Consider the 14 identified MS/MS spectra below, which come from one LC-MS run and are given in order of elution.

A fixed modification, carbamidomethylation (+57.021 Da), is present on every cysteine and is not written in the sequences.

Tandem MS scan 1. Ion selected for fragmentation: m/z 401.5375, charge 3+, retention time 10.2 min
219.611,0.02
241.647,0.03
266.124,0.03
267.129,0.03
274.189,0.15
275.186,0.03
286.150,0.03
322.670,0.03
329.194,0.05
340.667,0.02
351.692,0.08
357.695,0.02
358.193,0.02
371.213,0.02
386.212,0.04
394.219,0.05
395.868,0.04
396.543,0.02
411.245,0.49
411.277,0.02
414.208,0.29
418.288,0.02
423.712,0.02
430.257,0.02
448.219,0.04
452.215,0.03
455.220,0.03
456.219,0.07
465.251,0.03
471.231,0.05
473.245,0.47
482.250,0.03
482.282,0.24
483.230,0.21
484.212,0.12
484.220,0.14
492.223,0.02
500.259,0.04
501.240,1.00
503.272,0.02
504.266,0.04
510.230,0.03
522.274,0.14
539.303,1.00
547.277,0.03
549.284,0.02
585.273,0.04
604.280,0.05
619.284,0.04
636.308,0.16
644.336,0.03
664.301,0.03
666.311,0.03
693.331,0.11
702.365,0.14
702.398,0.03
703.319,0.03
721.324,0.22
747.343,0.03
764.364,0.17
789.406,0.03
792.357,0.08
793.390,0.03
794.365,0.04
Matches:
  REAGSYGAHVR | 99%
Formula: C50H79N19O16
Backbone bonds with an ion: 8 of 10
Assigned peaks: 241.647: y4++ | 266.124: internal GAH | 274.189: y2+ | 286.150: b2+ | 329.194: a3+ | 386.212: a4+ | 394.219: y3-NH3+ | 411.245: y3+ | 414.208: b4+ | 423.712: y8++ | 465.251: y4-NH3+ | 473.245: a5+ | 482.282: y4+ | 483.230: b5-H2O+ | 484.212: b5-NH3+ | 501.240: b5+ | 522.274: y5-NH3+ | 539.303: y5+ | 636.308: a6+ | 664.301: b6+ | 693.331: a7+ | 702.365: y6+ | 703.319: b7-H2O+ | 721.324: b7+ | 764.364: a8+ | 792.357: b8+

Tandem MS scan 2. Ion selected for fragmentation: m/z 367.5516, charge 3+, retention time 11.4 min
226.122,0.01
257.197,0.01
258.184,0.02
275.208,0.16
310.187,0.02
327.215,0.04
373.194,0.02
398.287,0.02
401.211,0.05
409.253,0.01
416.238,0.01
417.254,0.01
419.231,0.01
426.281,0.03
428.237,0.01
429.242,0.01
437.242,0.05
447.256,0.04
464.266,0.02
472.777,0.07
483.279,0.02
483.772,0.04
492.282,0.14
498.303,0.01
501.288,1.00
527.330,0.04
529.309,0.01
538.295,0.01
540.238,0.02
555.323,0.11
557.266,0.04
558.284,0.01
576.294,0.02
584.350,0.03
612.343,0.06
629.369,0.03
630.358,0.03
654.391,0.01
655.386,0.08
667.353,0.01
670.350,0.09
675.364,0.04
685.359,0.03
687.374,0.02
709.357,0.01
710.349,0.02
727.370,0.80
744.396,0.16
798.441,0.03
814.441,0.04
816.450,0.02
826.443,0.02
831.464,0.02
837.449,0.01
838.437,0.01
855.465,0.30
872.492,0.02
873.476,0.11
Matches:
  VGIRVEGDKK | 99%
Formula: C47H85N15O15
Backbone bonds with an ion: 7 of 9
Assigned peaks: 257.197: y2-H2O+ | 258.184: y2-NH3+ | 275.208: y2+ | 327.215: internal GIR | 398.287: a4+ | 409.253: b4-NH3+ | 416.238: y7++ | 426.281: b4+ | 429.242: y4-H2O+ | 447.256: y4+ | 464.266: y8-NH3++ | 472.777: y8++ | 492.282: y9-H2O++ | 498.303: internal IRVE | 501.288: y9++ | 558.284: y5-H2O+ | 576.294: y5+ | 654.391: b6+ | 675.364: y6+ | 798.441: a8+ | 814.441: y7-NH3+ | 826.443: b8+ | 831.464: y7+

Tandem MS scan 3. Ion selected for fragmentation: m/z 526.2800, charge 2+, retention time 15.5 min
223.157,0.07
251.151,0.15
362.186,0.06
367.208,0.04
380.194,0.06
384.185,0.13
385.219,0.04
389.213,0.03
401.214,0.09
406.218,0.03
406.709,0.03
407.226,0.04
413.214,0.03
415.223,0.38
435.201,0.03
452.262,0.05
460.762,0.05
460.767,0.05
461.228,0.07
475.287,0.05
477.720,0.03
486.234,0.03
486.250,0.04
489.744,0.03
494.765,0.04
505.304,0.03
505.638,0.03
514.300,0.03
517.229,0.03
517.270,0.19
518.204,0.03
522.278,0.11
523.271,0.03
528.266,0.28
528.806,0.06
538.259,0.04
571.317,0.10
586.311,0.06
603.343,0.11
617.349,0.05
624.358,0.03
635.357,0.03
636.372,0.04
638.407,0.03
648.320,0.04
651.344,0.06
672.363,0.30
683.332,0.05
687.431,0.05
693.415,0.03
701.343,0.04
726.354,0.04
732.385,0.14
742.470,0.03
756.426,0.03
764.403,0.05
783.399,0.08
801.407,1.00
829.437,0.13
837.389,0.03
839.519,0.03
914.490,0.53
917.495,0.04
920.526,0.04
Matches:
  HLETGLPER | 99%
Formula: C45H74N14O15
Backbone bonds with an ion: 6 of 8
Assigned peaks: 223.157: a2+ | 251.151: b2+ | 362.186: b3-H2O+ | 380.194: b3+ | 384.185: y3-NH3+ | 401.214: y3+ | 514.300: y4+ | 517.270: precursor-H2O++ | 538.259: b5+ | 571.317: y5+ | 651.344: b6+ | 672.363: y6+ | 783.399: y7-H2O+ | 801.407: y7+ | 914.490: y8+

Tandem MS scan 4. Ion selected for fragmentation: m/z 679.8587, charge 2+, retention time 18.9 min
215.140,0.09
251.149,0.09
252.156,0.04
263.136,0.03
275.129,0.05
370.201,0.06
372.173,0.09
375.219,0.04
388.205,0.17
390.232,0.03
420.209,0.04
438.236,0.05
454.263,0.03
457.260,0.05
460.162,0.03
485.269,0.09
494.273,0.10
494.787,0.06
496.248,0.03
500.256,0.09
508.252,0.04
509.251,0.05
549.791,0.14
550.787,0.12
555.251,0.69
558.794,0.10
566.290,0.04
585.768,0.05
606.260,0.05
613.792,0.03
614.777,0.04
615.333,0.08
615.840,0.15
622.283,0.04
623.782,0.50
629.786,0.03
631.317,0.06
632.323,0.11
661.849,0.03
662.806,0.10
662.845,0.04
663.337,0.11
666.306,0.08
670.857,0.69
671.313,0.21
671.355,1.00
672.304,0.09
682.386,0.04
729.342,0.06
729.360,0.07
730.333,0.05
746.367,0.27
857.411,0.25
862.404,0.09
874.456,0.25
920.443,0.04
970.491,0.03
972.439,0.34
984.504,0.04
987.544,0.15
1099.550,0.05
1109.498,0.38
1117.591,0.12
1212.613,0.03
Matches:
  ELELKNEQLDK | 99%
Formula: C58H99N15O22
Backbone bonds with an ion: 8 of 10
Assigned peaks: 215.140: a2+ | 372.173: b3+ | 375.219: y3+ | 420.209: b7-NH3++ | 457.260: a4+ | 485.269: b4+ | 494.273: y8++ | 549.791: y9-H2O++ | 558.794: y9++ | 615.333: y10++ | 632.323: y5+ | 670.857: precursor-H2O++ | 671.355: precursor-NH3++ | 729.342: y6-NH3+ | 746.367: y6+ | 874.456: y7+ | 984.504: b8+ | 987.544: y8+ | 1099.550: y9-NH3+ | 1212.613: b10+

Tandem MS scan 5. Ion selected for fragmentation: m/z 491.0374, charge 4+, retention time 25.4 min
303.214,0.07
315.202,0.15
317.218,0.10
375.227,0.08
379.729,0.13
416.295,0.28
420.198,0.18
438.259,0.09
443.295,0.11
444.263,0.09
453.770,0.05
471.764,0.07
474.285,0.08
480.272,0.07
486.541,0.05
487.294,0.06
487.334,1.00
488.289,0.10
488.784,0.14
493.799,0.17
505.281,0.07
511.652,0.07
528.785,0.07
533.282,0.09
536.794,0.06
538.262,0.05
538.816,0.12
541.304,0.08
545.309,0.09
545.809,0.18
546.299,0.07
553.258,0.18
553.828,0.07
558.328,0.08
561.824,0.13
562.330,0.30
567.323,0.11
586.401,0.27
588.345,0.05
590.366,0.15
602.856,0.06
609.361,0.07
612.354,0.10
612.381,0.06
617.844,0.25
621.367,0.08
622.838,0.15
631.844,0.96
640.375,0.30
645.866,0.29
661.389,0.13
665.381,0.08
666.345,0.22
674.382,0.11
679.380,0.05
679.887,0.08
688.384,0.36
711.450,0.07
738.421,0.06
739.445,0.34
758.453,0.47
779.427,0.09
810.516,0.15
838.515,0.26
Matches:
  NTTIKIPAHNIPAFKPAK | 99%
Formula: C91H149N25O23
Backbone bonds with an ion: 9 of 17
Assigned peaks: 315.202: y3+ | 379.729: y7++ | 420.198: internal PAHN | 443.295: y4+ | 444.263: internal PAFK | 480.272: b9-NH3++ | 486.541: precursor-H2O++++ | 488.784: b9++ | 533.282: internal PAHNI | 536.794: b10-H2O++ | 541.304: b5-NH3+ | 545.809: b10++ | 558.328: b5+ | 561.824: y10++ | 590.366: y5+ | 612.354: internal PAFKPA | 645.866: y12++ | 758.453: y7+

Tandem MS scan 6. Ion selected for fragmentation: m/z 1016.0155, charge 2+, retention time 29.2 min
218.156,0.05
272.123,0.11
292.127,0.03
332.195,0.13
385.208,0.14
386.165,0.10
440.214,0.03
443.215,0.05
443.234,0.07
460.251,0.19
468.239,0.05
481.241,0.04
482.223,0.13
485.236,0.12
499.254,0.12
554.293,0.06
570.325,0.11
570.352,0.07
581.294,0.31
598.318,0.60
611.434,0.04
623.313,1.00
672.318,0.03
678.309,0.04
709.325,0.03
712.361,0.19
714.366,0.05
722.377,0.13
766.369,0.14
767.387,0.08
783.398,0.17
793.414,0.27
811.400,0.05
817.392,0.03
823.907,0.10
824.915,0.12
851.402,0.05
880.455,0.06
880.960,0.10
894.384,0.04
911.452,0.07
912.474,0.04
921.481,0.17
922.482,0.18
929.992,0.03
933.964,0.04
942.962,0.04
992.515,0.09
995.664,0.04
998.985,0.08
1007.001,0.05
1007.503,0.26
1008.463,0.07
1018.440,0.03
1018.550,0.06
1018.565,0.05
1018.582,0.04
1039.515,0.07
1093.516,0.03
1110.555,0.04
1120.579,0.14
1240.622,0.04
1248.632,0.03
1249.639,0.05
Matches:
  GDVINVNAQQAQAVYQNAK | 99%
Formula: C86H139N27O30
Backbone bonds with an ion: 15 of 18
Assigned peaks: 272.123: b3+ | 292.127: internal YQ | 332.195: y3+ | 385.208: b4+ | 460.251: y4+ | 481.241: b5-H2O+ | 482.223: b5-NH3+ | 499.254: b5+ | 570.325: a6+ | 581.294: b6-NH3+ | 598.318: b6+ | 623.313: y5+ | 712.361: b7+ | 722.377: y6+ | 766.369: b8-NH3+ | 783.398: b8+ | 793.414: y7+ | 823.907: y15++ | 880.455: y16++ | 880.960: y16++ isotope | 911.452: b9+ | 921.481: y8+ | 922.482: y8+ isotope | 929.992: y17++ | 992.515: y9+ | 1007.001: precursor-H2O++ | 1007.503: precursor-NH3++ | 1039.515: b10+ | 1093.516: b11-NH3+ | 1110.555: b11+ | 1120.579: y10+ | 1248.632: y11+ | 1249.639: y11+ isotope

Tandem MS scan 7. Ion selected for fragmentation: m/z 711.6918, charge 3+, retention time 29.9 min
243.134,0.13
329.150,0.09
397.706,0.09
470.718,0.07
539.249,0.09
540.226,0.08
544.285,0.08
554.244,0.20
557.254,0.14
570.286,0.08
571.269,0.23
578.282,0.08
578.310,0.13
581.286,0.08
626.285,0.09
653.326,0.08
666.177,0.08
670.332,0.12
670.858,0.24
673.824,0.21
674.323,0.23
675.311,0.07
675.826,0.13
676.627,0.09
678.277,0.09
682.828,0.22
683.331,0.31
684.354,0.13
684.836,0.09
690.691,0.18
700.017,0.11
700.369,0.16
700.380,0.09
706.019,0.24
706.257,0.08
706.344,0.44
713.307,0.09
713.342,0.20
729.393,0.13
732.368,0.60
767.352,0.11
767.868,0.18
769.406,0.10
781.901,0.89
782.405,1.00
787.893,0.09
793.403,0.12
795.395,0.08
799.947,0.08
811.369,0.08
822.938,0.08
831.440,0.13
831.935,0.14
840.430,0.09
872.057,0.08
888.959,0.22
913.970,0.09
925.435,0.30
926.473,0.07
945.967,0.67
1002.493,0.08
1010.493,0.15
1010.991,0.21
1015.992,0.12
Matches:
  LEDNVVVQEKGEPFNLM[+15.9949]R | 90%
Formula: C92H149N25O31S
Backbone bonds with an ion: 7 of 17
Assigned peaks: 243.134: b2+ | 554.244: b5-NH3+ | 571.269: b5+ | 670.332: b6+ | 673.824: y11-H2O++ | 674.323: y11-NH3++ | 682.828: y11++ | 683.331: y11++ isotope | 700.369: y12-CH4SO++ | 706.019: precursor-NH3+++ | 732.368: y12++ | 769.406: b7+ | 781.901: y13++ | 782.405: y13++ isotope | 793.403: y6+ | 831.440: y14++ | 831.935: y14++ isotope | 913.970: y16-CH4SO++ | 945.967: y16++ | 1010.493: y17++ | 1010.991: y17++ isotope

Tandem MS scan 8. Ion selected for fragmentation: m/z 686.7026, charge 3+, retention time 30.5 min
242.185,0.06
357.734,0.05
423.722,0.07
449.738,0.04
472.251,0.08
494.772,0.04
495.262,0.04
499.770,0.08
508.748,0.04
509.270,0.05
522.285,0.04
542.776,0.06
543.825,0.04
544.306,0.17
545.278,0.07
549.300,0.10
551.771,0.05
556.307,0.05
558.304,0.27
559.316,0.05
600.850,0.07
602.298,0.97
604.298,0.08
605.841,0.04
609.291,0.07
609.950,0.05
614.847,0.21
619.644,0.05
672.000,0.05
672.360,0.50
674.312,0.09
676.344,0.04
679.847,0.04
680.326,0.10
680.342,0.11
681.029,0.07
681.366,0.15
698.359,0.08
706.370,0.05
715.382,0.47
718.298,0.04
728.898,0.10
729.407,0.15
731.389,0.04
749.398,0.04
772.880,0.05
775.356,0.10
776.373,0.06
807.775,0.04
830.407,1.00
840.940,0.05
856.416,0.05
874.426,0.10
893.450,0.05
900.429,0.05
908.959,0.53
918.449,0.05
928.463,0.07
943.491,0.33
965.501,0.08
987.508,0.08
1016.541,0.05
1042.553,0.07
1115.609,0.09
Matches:
  KLPGKDEFTVIDLGNNAAR | 90%
Formula: C90H148N26O29
Backbone bonds with an ion: 8 of 18
Assigned peaks: 242.185: b2+ | 449.738: b8-NH3++ | 472.251: y9++ | 499.770: b9-H2O++ | 545.278: y5+ | 549.300: b10-H2O++ | 558.304: b10++ | 602.298: y6+ | 605.841: b11-H2O++ | 614.847: b11++ | 672.360: b12++ | 674.312: internal PGKDEF | 681.029: precursor-NH3+++ | 681.366: precursor-NH3+++ isotope | 698.359: y7-NH3+ | 715.382: y7+ | 728.898: b13++ | 830.407: y8+ | 908.959: y17++ | 943.491: y9+ | 965.501: y18++ | 1016.541: b9+ | 1042.553: y10+ | 1115.609: b10+

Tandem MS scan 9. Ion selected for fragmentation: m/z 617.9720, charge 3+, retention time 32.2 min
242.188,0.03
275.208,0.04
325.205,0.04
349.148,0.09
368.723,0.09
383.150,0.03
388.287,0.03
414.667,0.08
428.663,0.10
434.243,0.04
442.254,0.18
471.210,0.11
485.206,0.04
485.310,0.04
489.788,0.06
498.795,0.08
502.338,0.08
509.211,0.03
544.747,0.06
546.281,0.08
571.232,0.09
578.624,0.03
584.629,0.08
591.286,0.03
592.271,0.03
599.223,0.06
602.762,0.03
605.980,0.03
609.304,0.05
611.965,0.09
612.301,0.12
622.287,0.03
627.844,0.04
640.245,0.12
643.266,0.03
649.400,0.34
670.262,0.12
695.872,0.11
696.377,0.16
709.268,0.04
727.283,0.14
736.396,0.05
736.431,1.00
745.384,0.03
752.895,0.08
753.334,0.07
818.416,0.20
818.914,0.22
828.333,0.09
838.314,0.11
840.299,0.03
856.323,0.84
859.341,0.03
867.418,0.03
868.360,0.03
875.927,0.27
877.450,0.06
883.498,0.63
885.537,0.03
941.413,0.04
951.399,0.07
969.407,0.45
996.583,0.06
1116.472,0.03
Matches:
  TDMNHAGEIFSFNLKK | 99%
Formula: C82H126N22O25S
Backbone bonds with an ion: 14 of 15
Assigned peaks: 242.188: internal LK | 275.208: y2+ | 325.205: y5++ | 349.148: internal SFN | 368.723: y6++ | 383.150: internal MNH | 388.287: y3+ | 428.663: b8++ | 442.254: y7++ | 485.206: b9++ | 485.310: y4-NH3+ | 489.788: y8-H2O++ | 498.795: y8++ | 502.338: y4+ | 599.223: b5+ | 611.965: precursor-H2O+++ | 612.301: precursor-NH3+++ | 649.400: y5+ | 670.262: b6+ | 695.872: y12++ | 696.377: y12++ isotope | 709.268: b7-H2O+ | 727.283: b7+ | 736.431: y6+ | 752.895: y13++ | 818.416: y14++ | 818.914: y14++ isotope | 828.333: a8+ | 838.314: b8-H2O+ | 856.323: b8+ | 867.418: y15-NH3++ | 875.927: y15++ | 883.498: y7+ | 941.413: a9+ | 951.399: b9-H2O+ | 969.407: b9+ | 996.583: y8+ | 1116.472: b10+

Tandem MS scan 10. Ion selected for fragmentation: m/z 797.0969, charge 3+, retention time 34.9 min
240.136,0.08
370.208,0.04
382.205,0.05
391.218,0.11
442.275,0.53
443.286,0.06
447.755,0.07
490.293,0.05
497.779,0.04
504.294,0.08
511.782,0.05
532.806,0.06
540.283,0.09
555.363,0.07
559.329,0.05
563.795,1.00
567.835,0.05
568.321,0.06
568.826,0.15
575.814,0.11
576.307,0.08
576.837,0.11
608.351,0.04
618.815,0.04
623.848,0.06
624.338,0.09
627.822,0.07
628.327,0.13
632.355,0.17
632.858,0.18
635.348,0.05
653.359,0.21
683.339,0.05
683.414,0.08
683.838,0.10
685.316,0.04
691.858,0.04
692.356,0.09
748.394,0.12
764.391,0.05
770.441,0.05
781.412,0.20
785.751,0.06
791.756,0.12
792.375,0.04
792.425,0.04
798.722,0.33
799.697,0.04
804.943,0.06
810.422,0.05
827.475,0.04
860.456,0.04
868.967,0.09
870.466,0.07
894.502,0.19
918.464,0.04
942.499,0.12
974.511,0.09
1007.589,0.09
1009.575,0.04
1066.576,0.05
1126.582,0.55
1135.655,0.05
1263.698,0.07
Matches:
  EKNPAIQIIGAQPSDGSQIPGIR | 99%
Formula: C103H173N31O34
Backbone bonds with an ion: 15 of 22
Assigned peaks: 240.136: b2-H2O+ | 370.208: internal IGAQ | 382.205: b7-H2O++ | 391.218: b7++ | 442.275: y4+ | 447.755: b8++ | 504.294: b9++ | 532.806: b10++ | 540.283: b5+ | 555.363: y5+ | 559.329: b11-H2O++ | 563.795: y11++ | 568.321: b11++ | 618.815: y12-H2O++ | 623.848: b12-NH3++ | 627.822: y12++ | 632.355: b12++ | 632.858: b12++ isotope | 635.348: b6-H2O+ | 653.359: b6+ | 683.339: y14-NH3++ | 683.414: y6+ | 691.858: y14++ | 748.394: y15++ | 764.391: b7-NH3+ | 770.441: y7+ | 781.412: b7+ | 804.943: y16++ | 810.422: b16++ | 827.475: y8+ | 860.456: y17-NH3++ | 868.967: y17++ | 894.502: b8+ | 942.499: y9+ | 974.511: b19++ | 1007.589: b9+ | 1066.576: y21++ | 1126.582: y11+ | 1135.655: b11+ | 1263.698: b12+

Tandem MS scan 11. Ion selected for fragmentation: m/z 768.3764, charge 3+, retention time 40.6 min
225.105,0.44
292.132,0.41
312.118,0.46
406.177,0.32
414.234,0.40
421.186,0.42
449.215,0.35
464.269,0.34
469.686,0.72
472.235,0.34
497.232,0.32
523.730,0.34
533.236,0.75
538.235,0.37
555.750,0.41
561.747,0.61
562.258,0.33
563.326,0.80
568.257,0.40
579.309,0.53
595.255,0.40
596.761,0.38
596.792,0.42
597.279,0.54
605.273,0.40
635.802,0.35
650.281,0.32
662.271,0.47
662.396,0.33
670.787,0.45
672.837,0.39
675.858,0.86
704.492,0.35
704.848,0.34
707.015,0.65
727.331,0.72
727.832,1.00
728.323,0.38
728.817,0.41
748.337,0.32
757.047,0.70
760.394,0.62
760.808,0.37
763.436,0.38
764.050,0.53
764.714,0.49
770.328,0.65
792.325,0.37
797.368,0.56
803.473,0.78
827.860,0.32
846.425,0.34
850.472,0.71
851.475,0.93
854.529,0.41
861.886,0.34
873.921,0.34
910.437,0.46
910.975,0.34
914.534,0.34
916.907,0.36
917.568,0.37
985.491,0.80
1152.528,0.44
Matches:
  WFSMHQHPASMLSTVVAFAR | 99%
Formula: C105H155N29O26S2
Backbone bonds with an ion: 10 of 19
Assigned peaks: 421.186: b3+ | 464.269: y4+ | 561.747: b9++ | 563.326: y5+ | 596.761: b10-NH3++ | 605.273: b10++ | 662.271: b11-NH3++ | 662.396: y6+ | 670.787: b11++ | 727.331: b12++ | 727.832: b12++ isotope | 763.436: y7+ | 850.472: y8+ | 861.886: b15-H2O++ | 985.491: y18++

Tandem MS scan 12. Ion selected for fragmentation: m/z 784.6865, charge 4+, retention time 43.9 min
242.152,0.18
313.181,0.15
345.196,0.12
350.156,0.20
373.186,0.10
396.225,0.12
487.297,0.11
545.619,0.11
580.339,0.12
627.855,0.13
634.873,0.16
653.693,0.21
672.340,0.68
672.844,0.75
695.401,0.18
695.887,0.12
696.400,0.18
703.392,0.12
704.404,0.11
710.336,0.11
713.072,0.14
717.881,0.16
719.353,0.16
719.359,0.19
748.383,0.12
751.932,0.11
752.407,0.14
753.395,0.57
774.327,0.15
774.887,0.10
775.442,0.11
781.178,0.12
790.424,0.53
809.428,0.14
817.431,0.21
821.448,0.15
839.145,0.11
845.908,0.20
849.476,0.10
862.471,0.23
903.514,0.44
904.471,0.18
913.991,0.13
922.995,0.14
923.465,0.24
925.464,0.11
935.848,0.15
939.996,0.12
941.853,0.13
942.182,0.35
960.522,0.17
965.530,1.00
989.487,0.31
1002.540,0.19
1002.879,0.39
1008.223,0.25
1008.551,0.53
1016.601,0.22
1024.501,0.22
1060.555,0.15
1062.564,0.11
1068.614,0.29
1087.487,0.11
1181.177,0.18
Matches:
  IQAFMANPKPLAIVHDPLYIISNDLLTK | 90%
Formula: C146H235N35O39S
Backbone bonds with an ion: 9 of 27
Assigned peaks: 242.152: b2+ | 313.181: b3+ | 695.401: y12++ | 703.392: y6+ | 790.424: y7+ | 821.448: y14++ | 862.471: y15-NH3++ | 903.514: y8+ | 913.991: b17-NH3++ | 941.853: y25+++ | 942.182: y25+++ isotope | 965.530: y26+++ | 1008.223: y27+++ | 1008.551: y27+++ isotope | 1016.601: y9+ | 1060.555: b19++

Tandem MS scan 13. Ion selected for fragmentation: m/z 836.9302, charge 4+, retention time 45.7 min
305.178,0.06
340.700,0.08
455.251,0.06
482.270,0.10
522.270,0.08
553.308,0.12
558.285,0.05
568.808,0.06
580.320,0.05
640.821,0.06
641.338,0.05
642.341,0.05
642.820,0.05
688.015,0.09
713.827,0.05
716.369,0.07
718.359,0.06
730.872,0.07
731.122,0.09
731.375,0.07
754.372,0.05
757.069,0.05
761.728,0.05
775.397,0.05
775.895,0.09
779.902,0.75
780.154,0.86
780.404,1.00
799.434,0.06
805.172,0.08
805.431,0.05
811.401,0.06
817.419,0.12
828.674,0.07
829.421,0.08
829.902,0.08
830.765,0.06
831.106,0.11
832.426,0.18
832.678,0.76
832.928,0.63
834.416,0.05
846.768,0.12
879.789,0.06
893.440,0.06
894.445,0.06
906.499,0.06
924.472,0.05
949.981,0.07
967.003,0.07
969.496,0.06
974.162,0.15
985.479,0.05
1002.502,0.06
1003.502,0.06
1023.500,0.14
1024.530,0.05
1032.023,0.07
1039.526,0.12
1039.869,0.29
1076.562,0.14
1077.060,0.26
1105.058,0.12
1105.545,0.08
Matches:
  EVPVHFVGSIAFYLKDELQETFDKYELK | 90%
Formula: C158H234N34O46
Backbone bonds with an ion: 8 of 27
Assigned peaks: 340.700: y5++ | 522.270: y8++ | 568.808: b11++ | 580.320: internal PVHFV | 642.341: b12++ | 688.015: y16+++ | 779.902: y26++++ | 780.154: y26++++ isotope | 780.404: b14++ | 832.426: precursor-H2O++++ | 832.678: precursor-NH3++++ | 832.928: precursor-NH3++++ isotope | 893.440: y14++ | 924.472: y7-H2O+ | 949.981: y15++ | 974.162: y24+++ | 1039.526: y26+++ | 1039.869: y26+++ isotope | 1105.058: y17++
Probably co-isolated: QNIPDELLNEILINATYAPTHK (3+), giving 482.270: y4+ | 553.308: y5+ | 716.369: y6+ | 817.419: y7+

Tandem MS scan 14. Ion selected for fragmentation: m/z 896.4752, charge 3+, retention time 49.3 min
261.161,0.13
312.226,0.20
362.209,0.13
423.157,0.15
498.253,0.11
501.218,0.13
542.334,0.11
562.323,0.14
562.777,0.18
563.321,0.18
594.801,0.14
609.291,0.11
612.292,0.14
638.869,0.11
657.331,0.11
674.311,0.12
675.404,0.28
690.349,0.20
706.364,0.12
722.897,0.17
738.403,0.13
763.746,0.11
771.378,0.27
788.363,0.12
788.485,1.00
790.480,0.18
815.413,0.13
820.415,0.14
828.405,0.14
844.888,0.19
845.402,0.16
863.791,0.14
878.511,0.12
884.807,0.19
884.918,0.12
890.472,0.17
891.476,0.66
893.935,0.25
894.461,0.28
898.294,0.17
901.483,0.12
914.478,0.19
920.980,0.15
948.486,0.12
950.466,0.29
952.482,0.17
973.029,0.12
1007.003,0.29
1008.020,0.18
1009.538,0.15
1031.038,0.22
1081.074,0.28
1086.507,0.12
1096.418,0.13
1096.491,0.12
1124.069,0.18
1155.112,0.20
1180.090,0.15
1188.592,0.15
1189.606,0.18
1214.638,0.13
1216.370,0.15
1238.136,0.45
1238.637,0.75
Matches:
  VIVESTGEAHISSTFNNIIISLTNK | 90%
Formula: C118H195N31O40
Backbone bonds with an ion: 11 of 24
Assigned peaks: 312.226: b3+ | 362.209: y3+ | 562.323: y5+ | 638.869: y11++ | 675.404: y6+ | 706.364: b14++ | 788.485: y7+ | 815.413: b8+ | 828.405: b16-NH3++ | 884.918: b17-H2O++ | 890.472: precursor-H2O+++ | 893.935: b17++ | 901.483: y16++ | 950.466: b18++ | 1007.003: b19++ | 1124.069: y21++ | 1155.112: b22-NH3++ | 1180.090: y22-NH3++ | 1188.592: y22++ | 1238.136: y23++ | 1238.637: y23++ isotope

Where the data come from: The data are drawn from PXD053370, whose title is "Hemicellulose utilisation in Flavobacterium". In terms of species, the sample is from Flavobacterium sp. F52. Conditions of this sample: strain: DSM2064 (UW101); material: whole cells; medium: minimal A medium with glucose. The proteins had been digested by trypsin. The measurements were made on Orbitrap Fusion.